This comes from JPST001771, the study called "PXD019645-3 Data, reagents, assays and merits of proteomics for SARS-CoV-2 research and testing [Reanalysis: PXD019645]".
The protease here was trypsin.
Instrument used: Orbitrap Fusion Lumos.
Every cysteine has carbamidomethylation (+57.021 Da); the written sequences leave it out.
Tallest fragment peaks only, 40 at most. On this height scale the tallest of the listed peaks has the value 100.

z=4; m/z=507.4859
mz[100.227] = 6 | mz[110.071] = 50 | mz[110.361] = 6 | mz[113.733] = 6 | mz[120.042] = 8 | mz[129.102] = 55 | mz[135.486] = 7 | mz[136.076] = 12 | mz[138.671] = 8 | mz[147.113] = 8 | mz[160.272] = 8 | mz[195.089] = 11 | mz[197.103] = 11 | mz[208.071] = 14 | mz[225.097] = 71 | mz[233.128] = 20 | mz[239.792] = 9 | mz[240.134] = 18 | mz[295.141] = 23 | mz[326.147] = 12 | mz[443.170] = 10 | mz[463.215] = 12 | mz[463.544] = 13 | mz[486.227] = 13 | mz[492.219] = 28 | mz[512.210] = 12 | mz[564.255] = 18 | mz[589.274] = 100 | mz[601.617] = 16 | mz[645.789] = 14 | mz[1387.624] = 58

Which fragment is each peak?
  147.113 y1+
  492.219 y4+
  589.274 y5+
  295.141 y5++
  564.255 y9++
  645.789 y10++
  1387.624 y11+
  463.215 y11+++
  601.617 y15+++
  225.097 b2+
  326.147 b3+
  512.210 b5+
  129.102 y1-H2O+
  197.103 a2+
  443.170 int(PGCQ)
  110.071 imm H
  136.076 imm Y

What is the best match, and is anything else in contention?
SHTGEKPYLCQHPGCQK (99%)

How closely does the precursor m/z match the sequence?
Referenced to the computed m/z of 507.4860, the error is -0.2 ppm.

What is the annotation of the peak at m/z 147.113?
The annotation at m/z 147.113 is y1+, which stands for the last residue (K), charge 1+.